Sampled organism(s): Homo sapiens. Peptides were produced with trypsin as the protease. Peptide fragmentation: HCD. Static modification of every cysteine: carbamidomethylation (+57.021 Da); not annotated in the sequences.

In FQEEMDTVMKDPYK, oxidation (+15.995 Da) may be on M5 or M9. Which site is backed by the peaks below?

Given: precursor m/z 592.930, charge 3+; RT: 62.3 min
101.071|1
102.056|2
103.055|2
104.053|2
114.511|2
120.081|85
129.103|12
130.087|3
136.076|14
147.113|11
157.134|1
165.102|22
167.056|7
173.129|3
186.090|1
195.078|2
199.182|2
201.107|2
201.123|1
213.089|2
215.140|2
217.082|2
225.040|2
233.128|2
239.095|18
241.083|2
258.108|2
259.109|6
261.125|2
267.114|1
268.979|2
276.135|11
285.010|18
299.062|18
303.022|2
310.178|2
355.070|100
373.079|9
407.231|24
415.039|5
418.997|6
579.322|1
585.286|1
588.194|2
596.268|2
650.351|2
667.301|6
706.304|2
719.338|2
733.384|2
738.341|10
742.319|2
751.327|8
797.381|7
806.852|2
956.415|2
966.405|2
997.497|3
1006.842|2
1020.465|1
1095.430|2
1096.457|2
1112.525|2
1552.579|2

Localized to M9: FQEEMDTVM[+15.9949]KDPYK. Agreement with y6 at 797.381, y8 at 997.497 and y9 at 1112.525 is found for M9 but not for M5.

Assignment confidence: 0.90
Assignments:
imm. Q	101.071
imm. E	102.056
imm. M	104.053
imm. F	120.081
y1-H2O	129.103
y1-NH3	130.087
imm. Y	136.076
y1	147.113
b2-NH3	259.109
b2	276.135
y2	310.178
y3	407.231
y5	650.351
y6-CH4SO	733.384
y12-H2O 2+	742.319
y12 2+	751.327
y6	797.381
b13-H2O 2+	806.852
y8	997.497
y9	1112.525